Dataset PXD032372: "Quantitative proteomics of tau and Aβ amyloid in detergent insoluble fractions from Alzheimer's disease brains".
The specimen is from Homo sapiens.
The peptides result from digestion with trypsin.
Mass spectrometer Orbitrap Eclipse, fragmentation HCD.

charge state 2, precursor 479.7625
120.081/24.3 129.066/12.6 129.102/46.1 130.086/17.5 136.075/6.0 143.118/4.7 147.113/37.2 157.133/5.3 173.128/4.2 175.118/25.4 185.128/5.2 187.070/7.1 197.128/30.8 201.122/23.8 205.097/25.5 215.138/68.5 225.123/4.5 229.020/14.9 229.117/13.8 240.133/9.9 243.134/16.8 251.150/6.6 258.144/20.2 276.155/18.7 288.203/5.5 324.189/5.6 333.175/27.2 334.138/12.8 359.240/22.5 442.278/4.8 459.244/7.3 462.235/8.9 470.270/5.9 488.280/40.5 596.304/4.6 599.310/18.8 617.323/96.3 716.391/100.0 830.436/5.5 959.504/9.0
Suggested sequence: EIVEEAIR
Confidence in the match: almost certain, 99%
Other contenders: n/a
Elemental formula: C41H71N11O15 | Monoisotopic mass: 957.5131 Da | Bonds covered: 6 of 7 | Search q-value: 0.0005 | Taxon: Homo sapiens | Order taken from the database: E1-I2
Explained peaks: 157.133 internal AI-CO, 175.118 y1, 185.128 internal AI, 201.122 internal VE-CO, 215.138 a2, 225.123 b2-H2O, 229.117 internal VE, 243.134 b2, 288.203 y2, 324.189 b3-H2O, 359.240 y3, 470.270 y4-H2O, 488.280 y4, 599.310 y5-H2O, 617.323 y5, 716.391 y6